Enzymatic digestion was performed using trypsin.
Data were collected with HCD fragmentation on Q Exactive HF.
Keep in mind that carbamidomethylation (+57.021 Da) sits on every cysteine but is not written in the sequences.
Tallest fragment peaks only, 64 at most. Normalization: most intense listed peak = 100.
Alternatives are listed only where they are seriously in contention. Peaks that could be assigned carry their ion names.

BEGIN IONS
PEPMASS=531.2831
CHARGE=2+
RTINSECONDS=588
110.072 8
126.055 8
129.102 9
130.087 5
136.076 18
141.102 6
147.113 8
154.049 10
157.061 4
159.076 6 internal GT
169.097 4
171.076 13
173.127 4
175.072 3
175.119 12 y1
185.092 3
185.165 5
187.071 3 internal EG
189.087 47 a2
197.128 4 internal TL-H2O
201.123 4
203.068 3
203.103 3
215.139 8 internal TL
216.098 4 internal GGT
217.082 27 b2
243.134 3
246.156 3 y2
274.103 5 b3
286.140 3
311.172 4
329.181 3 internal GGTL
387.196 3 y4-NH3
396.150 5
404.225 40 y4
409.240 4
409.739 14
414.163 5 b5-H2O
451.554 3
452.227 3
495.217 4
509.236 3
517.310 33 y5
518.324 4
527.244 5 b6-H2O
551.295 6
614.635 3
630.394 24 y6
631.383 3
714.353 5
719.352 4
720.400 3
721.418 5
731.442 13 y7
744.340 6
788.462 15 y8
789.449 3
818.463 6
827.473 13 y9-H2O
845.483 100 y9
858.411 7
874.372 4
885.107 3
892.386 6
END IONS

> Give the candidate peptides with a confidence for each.
SEGGTLIGTAR
Posterior probability: 99%
Close rivals: none

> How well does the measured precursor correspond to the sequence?
m/z (calc) = 531.2829; error = +0.3 ppm.

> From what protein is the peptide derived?
ATP-dependent 6-phosphofructokinase subunit alpha (PFK1, P16861), residues 268 to 278.